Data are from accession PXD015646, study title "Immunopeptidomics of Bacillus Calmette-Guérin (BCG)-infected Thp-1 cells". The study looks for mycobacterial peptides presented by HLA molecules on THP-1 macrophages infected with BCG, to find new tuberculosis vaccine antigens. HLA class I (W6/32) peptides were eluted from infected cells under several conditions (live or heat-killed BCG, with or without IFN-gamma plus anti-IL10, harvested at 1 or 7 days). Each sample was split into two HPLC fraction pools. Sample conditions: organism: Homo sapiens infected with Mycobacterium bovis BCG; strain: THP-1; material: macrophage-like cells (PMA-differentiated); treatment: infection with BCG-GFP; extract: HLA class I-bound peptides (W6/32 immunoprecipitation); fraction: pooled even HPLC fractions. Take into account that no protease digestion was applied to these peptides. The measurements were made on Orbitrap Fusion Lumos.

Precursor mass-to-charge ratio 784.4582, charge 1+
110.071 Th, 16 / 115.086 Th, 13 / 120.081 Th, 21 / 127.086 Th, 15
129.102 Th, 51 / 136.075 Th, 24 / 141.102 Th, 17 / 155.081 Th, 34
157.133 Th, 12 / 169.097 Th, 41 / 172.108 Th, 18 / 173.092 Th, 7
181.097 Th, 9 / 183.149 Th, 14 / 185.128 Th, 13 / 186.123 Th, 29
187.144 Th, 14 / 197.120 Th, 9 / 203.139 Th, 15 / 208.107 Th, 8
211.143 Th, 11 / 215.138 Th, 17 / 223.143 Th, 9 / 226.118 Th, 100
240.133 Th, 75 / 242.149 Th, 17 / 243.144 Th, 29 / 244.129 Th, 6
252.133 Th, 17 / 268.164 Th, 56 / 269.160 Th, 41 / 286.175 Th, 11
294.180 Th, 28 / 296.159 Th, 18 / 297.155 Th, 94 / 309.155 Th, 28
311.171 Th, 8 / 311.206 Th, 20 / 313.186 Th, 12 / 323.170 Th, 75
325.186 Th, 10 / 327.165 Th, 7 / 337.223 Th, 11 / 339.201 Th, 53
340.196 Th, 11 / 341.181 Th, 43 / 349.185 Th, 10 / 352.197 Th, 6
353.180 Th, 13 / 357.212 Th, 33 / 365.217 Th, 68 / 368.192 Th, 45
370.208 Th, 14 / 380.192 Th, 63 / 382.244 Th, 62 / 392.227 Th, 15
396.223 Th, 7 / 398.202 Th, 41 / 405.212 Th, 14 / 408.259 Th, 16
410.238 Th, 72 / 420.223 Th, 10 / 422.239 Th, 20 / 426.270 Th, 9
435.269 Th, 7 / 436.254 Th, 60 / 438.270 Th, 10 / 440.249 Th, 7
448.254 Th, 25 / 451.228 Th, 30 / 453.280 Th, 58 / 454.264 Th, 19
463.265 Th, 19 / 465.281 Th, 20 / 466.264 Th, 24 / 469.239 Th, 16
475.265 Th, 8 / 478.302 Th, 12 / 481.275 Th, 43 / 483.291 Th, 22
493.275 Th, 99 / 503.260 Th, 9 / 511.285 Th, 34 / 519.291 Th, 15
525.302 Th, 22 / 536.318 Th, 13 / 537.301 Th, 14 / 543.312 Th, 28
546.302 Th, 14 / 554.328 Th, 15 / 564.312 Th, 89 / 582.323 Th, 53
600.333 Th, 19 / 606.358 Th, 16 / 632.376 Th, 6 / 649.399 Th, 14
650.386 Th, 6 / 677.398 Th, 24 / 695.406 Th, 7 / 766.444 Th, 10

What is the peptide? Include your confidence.
ALGPAATLA, high

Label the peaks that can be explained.
157.133 -> a(2); 185.128 -> b(2); 203.139 -> y(2); 226.118 -> int(GPA); 240.133 -> int(PAA); 242.149 -> b(3); 244.129 -> int(AAT); 268.164 -> int(LGP); 286.175 -> y(3)-H2O; 297.155 -> int(GPAA); 311.206 -> a(4); 339.201 -> b(4); 341.181 -> int(PAAT); 357.212 -> y(4)-H2O; 382.244 -> a(5); 392.227 -> b(5)-H2O; 410.238 -> b(5); 453.280 -> a(6); 454.264 -> int(PAATL); 463.265 -> b(6)-H2O; 481.275 -> b(6); 525.302 -> y(6)-H2O; 543.312 -> y(6); 554.328 -> a(7); 564.312 -> b(7)-H2O; 582.323 -> b(7); 600.333 -> y(7); 677.398 -> b(8)-H2O; 695.406 -> b(8); 766.444 -> precursor-H2O

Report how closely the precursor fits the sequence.
Expected m/z 784.4563; deviation +2.4 ppm.